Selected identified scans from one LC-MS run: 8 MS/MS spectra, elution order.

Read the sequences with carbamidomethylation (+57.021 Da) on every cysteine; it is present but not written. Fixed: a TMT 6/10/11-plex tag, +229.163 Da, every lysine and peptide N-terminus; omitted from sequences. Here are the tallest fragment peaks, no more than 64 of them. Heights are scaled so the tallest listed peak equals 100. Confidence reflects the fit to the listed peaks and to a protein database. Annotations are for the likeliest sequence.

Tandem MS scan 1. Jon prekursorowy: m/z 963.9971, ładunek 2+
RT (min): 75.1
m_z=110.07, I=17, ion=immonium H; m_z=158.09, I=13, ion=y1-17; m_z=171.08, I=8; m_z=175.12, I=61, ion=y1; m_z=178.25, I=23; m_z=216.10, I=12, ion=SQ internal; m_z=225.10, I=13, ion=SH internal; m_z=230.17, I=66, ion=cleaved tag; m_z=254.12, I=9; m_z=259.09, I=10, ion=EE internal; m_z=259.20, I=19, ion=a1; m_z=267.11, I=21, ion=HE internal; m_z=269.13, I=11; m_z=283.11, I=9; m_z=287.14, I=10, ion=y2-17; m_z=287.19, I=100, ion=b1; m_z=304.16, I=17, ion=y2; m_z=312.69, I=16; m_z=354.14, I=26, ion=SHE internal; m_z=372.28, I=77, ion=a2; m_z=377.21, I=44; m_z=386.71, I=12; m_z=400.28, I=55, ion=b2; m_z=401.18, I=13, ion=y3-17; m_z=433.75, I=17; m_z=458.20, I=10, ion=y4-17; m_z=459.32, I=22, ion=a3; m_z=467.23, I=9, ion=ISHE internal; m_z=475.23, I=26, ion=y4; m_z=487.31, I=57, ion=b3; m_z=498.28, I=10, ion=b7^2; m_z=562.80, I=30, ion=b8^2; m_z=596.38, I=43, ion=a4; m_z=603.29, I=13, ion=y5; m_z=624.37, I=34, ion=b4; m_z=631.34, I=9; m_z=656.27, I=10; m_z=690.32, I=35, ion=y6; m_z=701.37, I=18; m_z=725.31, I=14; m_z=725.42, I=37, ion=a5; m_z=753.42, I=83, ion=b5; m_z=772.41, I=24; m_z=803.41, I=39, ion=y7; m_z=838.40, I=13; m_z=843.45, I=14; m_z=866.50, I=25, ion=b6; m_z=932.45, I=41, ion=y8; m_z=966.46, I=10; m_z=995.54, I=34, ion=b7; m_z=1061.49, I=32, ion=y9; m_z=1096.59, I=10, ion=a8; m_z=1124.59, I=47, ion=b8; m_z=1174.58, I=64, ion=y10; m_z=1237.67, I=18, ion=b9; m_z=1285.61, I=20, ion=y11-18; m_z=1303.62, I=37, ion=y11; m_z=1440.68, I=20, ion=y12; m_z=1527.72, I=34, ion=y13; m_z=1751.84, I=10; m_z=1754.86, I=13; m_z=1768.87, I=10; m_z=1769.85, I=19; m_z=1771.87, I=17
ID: GISHEIEEISQGNER (prob. 99%)
Modifications: only the fixed ones
Elemental formula: C77[13C]4H132N23[15N]O30
Precursor mass error: +7.8 ppm
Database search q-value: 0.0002

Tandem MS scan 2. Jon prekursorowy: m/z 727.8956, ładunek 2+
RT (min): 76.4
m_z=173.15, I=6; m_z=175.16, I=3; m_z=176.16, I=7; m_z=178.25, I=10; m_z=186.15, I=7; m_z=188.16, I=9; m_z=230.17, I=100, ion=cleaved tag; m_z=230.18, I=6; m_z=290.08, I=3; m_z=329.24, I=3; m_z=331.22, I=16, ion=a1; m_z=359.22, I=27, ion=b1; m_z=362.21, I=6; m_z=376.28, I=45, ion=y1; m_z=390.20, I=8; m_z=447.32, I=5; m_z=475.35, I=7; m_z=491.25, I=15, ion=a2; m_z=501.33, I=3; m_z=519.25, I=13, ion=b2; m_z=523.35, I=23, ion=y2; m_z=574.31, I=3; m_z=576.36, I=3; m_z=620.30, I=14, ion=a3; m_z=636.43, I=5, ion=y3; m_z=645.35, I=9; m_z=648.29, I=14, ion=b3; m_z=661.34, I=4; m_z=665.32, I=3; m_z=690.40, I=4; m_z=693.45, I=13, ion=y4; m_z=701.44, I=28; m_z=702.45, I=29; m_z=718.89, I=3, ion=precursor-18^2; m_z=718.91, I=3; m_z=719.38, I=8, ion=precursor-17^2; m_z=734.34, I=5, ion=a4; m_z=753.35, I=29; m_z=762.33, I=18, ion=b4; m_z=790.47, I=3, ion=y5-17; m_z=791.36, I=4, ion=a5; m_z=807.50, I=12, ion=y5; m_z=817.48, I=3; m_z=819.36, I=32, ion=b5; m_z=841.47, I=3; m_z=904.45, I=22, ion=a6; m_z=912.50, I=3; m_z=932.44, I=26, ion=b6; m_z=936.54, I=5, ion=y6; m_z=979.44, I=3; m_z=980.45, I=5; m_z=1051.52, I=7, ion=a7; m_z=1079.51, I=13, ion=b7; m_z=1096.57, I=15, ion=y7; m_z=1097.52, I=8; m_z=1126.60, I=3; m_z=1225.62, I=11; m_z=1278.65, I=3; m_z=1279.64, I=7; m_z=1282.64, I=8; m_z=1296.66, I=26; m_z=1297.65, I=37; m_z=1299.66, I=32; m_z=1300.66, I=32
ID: ECENGLFK (prob. 99%)
Modifications: only the fixed ones
Elemental formula: C58[13C]8H105N13[15N]2O19S
Precursor mass error: +8.6 ppm
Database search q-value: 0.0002

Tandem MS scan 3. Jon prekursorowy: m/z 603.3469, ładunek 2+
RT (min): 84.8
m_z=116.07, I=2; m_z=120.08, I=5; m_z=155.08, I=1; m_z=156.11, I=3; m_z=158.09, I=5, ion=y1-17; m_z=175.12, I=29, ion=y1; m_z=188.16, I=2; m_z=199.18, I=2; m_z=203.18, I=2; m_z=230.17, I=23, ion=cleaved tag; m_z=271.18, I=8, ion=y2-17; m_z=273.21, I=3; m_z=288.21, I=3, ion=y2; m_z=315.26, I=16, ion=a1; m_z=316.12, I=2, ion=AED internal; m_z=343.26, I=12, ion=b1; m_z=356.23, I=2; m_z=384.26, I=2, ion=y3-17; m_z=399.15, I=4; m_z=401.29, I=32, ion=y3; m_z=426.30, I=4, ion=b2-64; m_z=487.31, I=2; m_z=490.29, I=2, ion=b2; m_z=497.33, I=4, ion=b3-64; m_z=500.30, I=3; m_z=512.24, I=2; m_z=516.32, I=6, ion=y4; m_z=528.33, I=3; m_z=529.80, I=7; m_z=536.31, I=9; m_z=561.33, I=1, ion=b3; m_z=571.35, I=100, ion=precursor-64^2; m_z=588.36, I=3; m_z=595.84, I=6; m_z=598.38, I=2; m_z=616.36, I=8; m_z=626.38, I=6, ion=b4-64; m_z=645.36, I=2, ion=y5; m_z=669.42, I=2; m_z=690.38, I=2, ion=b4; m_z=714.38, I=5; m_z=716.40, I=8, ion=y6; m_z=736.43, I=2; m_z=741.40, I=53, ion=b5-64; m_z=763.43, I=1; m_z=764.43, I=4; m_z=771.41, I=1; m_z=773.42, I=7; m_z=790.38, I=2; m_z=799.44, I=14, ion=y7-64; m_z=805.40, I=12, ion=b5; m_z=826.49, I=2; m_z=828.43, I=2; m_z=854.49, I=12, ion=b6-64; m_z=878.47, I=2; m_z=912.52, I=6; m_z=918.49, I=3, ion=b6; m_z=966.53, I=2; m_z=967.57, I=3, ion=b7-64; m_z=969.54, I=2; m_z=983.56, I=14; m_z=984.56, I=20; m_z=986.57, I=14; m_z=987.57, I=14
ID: LM[+15.9949]AEDILR (prob. 99%)
Modifications: oxidation on M2
Elemental formula: C49[13C]4H93N12[15N]O16S
Precursor mass error: +8.6 ppm
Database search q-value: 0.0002

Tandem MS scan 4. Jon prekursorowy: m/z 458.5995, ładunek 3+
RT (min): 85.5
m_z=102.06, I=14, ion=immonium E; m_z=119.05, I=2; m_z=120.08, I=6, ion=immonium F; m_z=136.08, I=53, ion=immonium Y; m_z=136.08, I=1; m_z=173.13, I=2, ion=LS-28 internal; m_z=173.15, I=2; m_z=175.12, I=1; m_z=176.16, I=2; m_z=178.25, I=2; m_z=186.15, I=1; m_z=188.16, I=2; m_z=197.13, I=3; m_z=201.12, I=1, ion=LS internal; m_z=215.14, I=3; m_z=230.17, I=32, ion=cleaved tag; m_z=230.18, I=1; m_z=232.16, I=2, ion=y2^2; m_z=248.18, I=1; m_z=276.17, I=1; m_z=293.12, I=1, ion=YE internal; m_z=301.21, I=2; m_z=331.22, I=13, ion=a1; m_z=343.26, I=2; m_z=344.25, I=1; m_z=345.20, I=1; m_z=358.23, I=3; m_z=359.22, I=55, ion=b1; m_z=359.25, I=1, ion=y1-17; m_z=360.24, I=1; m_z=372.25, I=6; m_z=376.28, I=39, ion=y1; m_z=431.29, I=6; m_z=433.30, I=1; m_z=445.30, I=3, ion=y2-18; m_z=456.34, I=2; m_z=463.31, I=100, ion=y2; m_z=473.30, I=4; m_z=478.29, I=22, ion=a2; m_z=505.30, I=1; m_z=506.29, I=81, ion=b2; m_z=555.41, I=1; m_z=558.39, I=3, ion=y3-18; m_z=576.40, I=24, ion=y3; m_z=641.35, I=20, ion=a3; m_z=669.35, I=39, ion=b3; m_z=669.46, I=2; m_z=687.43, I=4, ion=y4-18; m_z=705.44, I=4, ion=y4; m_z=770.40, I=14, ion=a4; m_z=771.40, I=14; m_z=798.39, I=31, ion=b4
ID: EFYELSK (prob. 99%)
Modifications: only the fixed ones
Elemental formula: C59[13C]8H102N10[15N]2O18
Precursor mass error: +8.9 ppm
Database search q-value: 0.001

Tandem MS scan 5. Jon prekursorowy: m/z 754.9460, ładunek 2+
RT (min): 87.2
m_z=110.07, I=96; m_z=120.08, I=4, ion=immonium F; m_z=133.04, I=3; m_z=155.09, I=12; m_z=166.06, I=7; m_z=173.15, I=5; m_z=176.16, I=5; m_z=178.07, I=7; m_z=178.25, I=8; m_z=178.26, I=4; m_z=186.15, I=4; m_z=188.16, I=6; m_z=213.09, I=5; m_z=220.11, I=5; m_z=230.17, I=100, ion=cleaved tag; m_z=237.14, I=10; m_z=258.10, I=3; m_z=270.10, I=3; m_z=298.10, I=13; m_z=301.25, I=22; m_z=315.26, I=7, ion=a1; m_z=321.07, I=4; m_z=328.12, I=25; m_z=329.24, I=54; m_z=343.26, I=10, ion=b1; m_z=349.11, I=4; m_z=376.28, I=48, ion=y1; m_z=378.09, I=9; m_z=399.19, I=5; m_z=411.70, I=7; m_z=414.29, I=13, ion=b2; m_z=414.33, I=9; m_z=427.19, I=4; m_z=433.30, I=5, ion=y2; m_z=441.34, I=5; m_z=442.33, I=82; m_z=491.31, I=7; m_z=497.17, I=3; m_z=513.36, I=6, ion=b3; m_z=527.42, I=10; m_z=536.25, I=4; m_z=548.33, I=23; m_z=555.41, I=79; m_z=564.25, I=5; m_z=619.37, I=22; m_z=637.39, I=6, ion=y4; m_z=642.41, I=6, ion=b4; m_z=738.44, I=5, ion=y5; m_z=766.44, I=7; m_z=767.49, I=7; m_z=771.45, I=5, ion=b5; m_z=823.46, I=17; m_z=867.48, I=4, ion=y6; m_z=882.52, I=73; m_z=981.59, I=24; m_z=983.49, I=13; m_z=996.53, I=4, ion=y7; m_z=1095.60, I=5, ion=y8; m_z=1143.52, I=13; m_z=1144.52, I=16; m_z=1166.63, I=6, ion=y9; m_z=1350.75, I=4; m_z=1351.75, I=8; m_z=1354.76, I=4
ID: LAVEETGFGK (prob. 90%)
Modifications: only the fixed ones
Elemental formula: C63[13C]8H115N13[15N]2O20
Precursor mass error: +8.1 ppm
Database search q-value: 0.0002
Probably co-isolated: VIIPDDVHCCGFAGDK [z=3] - b2 at 442.33 | y2 at 491.31 | y3 at 548.33 | b3 at 555.41 | y4 at 619.37 | y5 at 766.44 | b5 at 767.49 | y6 at 823.46 | b6 at 882.52 | b7 at 981.59 | y7 at 983.49 | y8 at 1143.52

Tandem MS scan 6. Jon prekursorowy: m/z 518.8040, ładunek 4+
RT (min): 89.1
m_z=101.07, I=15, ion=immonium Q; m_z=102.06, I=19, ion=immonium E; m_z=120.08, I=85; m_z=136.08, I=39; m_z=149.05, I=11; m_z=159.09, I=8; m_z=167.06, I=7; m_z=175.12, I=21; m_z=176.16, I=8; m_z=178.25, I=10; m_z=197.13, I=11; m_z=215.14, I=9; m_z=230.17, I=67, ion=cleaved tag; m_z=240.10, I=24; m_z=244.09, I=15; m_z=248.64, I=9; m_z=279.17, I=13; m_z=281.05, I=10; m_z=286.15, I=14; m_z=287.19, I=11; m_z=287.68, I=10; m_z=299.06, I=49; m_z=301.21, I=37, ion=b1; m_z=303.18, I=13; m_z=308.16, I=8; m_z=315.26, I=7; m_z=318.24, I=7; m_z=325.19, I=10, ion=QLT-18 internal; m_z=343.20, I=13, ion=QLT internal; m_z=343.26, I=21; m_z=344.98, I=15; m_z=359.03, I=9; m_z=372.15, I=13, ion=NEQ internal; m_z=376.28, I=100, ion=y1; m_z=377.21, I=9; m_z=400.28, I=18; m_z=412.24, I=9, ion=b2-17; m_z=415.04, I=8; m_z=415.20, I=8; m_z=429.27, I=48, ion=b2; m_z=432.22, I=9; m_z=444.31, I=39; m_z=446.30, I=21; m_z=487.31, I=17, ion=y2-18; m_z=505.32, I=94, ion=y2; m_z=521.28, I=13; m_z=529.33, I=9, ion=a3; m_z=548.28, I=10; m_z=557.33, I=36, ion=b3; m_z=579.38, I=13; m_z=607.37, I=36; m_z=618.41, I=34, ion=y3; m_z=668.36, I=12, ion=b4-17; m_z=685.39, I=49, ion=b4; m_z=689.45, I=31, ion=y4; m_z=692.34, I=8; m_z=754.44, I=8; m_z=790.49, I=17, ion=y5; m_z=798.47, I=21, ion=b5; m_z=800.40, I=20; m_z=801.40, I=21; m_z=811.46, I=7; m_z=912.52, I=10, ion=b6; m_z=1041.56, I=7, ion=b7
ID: AQQQLNEQLTALEK (prob. 99%)
Modifications: only the fixed ones
Elemental formula: C84[13C]8H156N22[15N]2O29
Precursor mass error: +9.1 ppm
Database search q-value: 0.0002

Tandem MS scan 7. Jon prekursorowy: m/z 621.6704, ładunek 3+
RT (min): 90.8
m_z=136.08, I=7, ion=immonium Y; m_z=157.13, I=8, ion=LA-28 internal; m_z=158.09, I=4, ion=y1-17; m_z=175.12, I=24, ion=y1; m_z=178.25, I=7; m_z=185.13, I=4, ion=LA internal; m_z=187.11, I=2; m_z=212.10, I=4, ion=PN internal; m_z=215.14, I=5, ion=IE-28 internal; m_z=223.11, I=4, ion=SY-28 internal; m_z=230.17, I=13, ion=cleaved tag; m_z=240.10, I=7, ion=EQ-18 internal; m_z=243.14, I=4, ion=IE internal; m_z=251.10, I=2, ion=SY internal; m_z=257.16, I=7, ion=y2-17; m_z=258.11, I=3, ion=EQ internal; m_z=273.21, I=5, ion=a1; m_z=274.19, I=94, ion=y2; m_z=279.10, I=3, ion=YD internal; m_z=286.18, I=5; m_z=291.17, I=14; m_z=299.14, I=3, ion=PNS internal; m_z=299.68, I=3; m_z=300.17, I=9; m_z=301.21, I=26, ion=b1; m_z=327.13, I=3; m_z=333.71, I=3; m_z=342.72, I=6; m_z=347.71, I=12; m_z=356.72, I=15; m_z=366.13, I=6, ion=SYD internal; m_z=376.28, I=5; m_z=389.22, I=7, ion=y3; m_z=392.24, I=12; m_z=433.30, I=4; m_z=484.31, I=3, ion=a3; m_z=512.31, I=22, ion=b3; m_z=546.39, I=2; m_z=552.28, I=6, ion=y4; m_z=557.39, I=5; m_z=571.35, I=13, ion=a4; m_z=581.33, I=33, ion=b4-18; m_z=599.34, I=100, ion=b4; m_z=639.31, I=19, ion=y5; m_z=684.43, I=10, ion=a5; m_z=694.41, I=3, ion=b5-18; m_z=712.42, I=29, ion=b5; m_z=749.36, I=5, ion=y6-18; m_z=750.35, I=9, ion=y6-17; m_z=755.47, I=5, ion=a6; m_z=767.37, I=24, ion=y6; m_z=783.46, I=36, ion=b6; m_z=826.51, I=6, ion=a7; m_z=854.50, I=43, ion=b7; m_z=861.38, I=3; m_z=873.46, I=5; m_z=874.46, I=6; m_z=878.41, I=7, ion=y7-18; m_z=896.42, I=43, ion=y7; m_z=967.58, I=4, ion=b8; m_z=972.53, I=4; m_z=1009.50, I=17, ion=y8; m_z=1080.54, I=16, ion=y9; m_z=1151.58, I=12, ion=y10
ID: APNSLAAIEQSYDVR (prob. 99%)
Modifications: only the fixed ones
Elemental formula: C78[13C]4H132N21[15N]O27
Precursor mass error: +8.4 ppm
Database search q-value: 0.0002

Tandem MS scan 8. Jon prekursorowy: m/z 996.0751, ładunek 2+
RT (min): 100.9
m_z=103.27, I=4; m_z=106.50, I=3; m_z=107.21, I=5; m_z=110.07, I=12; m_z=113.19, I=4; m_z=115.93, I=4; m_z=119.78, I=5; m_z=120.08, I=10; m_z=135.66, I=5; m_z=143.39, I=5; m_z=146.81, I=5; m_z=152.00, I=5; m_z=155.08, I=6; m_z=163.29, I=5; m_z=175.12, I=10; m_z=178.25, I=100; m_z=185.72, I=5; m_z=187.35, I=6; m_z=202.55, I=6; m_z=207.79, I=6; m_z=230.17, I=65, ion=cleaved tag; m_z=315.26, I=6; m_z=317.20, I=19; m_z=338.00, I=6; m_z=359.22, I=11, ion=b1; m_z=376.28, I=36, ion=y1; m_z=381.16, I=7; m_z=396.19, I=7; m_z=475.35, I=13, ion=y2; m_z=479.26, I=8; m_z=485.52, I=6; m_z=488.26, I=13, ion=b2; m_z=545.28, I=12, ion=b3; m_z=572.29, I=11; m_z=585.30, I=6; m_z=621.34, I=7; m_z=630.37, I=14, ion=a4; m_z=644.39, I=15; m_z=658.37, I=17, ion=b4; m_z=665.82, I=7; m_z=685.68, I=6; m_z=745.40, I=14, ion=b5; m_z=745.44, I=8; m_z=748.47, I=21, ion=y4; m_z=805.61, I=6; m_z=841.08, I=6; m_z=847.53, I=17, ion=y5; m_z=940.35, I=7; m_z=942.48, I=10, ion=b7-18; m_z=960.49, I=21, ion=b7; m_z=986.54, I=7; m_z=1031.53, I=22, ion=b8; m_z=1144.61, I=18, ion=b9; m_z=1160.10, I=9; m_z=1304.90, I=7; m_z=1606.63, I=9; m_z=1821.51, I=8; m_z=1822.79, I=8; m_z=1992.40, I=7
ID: EEGISSQAIVCLVK (prob. 99%)
Modifications: only the fixed ones
Elemental formula: C81[13C]8H153N19[15N]2O27S
Precursor mass error: +9.1 ppm
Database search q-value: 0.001

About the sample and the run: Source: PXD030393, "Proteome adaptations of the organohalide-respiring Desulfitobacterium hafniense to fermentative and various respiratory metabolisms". Biological source: Desulfitobacterium hafniense DCB-2. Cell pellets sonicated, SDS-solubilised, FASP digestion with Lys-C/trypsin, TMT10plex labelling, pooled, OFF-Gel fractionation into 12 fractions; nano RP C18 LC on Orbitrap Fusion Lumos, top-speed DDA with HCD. Experimental condition: strain: DCB-2; material: cells; extract: OFF-Gel peptide fraction; fraction: 02. Proteins were proteolysed with trypsin. Setup: Orbitrap Fusion Lumos, HCD.